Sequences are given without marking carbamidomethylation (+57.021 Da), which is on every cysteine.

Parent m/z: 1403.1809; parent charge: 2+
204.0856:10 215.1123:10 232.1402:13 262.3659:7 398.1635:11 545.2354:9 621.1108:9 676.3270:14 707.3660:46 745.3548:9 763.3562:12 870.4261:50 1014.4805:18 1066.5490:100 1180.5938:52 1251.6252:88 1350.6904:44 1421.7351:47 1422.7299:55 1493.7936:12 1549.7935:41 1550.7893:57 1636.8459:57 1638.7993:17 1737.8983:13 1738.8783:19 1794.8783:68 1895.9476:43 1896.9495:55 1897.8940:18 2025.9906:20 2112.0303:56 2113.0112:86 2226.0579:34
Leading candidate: SGTSTFLSETGTSGAAVANPVYSTTSVGR, firm
Elemental formula: C118H189N33O46
Intensity explained: 77%
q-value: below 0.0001
From protein: Uncharacterized protein (MEDL_51380, A0A8S3UDI1)
Residues: 1591-1619
Species: Mytilus edulis
Assigned peaks:
m/z 215.1123: y2-17
m/z 232.1402: y2
m/z 676.3270: b7-18
m/z 707.3660: y7
m/z 763.3562: b8-18
m/z 870.4261: y8
m/z 1066.5490: y10
m/z 1180.5938: y11
m/z 1251.6252: y12
m/z 1350.6904: y13
m/z 1421.7351: y14
m/z 1422.7299: y14 isotope
m/z 1549.7935: y16
m/z 1550.7893: y16 isotope
m/z 1636.8459: y17
m/z 1737.8983: y18
m/z 1794.8783: y19
m/z 1895.9476: y20
m/z 1896.9495: y20 isotope
m/z 2112.0303: y22

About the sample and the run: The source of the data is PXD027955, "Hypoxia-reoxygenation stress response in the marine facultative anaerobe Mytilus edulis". The origin of the sample is Mytilus edulis. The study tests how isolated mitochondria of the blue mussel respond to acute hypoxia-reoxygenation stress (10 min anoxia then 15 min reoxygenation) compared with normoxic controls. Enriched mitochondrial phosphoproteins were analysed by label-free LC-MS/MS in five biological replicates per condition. Conditions of this sample: material: digestive gland mitochondria; extract: phosphoprotein enrichment; treatment: hypoxia-reoxygenation (10 min anoxia, 15 min reoxygenation). Protein digestion was performed with trypsin. The mass spectrometer was Q Exactive.